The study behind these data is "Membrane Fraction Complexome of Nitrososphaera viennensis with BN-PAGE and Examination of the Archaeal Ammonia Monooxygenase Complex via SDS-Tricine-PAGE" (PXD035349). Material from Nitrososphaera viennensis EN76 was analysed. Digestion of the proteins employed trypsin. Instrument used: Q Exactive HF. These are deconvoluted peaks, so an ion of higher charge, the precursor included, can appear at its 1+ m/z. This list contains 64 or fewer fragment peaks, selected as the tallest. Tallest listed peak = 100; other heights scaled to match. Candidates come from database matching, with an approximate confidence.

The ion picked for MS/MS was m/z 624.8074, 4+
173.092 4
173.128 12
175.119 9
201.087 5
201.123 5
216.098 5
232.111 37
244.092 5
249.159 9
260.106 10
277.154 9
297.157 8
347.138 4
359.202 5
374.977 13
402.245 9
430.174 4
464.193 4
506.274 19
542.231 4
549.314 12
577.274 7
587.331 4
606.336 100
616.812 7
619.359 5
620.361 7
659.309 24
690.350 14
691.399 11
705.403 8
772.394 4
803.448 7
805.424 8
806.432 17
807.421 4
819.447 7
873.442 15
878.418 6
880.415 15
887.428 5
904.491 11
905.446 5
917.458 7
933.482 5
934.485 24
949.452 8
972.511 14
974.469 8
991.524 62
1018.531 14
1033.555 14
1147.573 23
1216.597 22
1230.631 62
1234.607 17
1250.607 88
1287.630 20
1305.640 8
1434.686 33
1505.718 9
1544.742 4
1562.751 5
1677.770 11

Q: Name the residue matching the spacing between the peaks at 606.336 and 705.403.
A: Here the gap is 99.067, a match for valine (V) with its residue mass of 99.068.

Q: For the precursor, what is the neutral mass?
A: 2495.200 Da, where the mass equals 4 times (m/z − 1.00728).

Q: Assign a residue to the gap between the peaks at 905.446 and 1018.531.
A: Between the peaks lies a gap of 113.085, matching leucine or isoleucine (L/I), for which the residue mass is 113.084.

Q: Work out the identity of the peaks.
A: 175.119 y1; 402.245 y3; 549.314 y4; 606.336 y5; 705.403 y6; 819.447 y7; 201.123 b2; 905.446 b8; 1018.531 b9; 1147.573 b10; 1234.607 b11; 1305.640 b12; 1434.686 b13; 1505.718 b14; 1562.751 b15; 1677.770 b16; 887.428 b8-H2O; 1216.597 b11-H2O; 1287.630 b12-H2O; 1544.742 b15-H2O; 173.128 a2; 244.092 int AGD

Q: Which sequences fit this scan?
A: SIETHHTVLESAEAGDNVGFNLR - near certain